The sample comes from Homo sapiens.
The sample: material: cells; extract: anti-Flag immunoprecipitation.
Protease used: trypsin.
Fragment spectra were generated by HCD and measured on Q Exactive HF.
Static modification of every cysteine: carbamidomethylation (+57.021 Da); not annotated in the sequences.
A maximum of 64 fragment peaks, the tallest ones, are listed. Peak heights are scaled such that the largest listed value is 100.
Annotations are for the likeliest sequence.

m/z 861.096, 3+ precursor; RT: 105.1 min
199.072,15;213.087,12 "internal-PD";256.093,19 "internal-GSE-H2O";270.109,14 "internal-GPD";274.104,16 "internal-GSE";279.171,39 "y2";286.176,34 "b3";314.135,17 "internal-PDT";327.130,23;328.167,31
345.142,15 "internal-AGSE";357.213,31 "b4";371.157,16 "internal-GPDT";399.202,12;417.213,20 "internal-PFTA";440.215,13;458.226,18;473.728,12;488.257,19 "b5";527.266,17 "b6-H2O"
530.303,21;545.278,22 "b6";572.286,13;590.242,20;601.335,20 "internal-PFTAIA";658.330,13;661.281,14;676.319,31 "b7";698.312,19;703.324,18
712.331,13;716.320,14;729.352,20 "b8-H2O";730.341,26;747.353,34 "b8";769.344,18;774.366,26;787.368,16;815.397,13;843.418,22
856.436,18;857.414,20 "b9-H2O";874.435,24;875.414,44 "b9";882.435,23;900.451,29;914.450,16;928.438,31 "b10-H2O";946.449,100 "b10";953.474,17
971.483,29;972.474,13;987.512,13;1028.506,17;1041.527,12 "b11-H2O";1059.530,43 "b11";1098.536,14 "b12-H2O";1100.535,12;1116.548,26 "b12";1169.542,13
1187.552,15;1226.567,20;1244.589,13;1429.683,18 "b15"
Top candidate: TAIAMGMAQALGPDTPFTAIAGSEIF
Confidence: good
Theoretical neutral mass: 2580.2604 Da; Intensity explained: 52%; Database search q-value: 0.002; Measured neutral mass: 2580.266 Da; Specificity: one end was not made by the enzyme